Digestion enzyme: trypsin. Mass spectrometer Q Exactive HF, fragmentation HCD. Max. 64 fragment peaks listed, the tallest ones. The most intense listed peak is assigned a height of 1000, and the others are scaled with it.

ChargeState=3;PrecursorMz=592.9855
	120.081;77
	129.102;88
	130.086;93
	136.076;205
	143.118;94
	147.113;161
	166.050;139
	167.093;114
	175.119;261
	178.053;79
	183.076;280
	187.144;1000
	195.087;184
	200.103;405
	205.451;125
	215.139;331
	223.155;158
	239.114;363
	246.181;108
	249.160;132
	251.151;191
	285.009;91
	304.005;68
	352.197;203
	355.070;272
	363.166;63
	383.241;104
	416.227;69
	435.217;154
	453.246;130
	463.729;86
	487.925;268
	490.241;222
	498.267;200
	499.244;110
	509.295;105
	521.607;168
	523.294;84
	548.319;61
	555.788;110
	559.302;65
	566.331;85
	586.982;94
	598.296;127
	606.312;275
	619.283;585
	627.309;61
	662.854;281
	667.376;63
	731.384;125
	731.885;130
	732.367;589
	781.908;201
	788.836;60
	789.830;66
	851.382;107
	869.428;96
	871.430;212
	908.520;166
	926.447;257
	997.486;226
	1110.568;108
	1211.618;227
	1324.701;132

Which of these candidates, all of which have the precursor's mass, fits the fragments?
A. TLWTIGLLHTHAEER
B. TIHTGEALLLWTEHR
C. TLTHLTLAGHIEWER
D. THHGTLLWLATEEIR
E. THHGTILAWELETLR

Which one? C, TLTHLTLAGHIEWER. Matches among the b and y ions: 3 for A, 7 for B, 24 for C, 3 for D and 3 for E.

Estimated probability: 99%
Fragment assignments: a2 (187.14), y5 (732.37), y4 (619.28), int TH (239.11), b2 (215.14), y11^2 (662.85), y10^2 (606.31), y12^3 (487.93), y1 (175.12), y7 (926.45), y10 (1211.62), y8 (997.49), y3 (490.24), int LTH (352.20), y13^2 (781.91), int HL (251.15), int GH (195.09), y13^3 (521.61), b9 (908.52), int HL-28 (223.16), y6^2 (435.22), y11 (1324.70), b4 (453.25), y12^2 M+1 (731.89), y12^2 (731.38), int GH-28 (167.09), y8^2 (499.24), y9^2 (555.79), y9 (1110.57), y6 (869.43), prec-18^3 (586.98), y7^2 (463.73), b5 (566.33), b10^2 (523.29), y14^3 (559.30), b6 (667.38), b5-18 (548.32)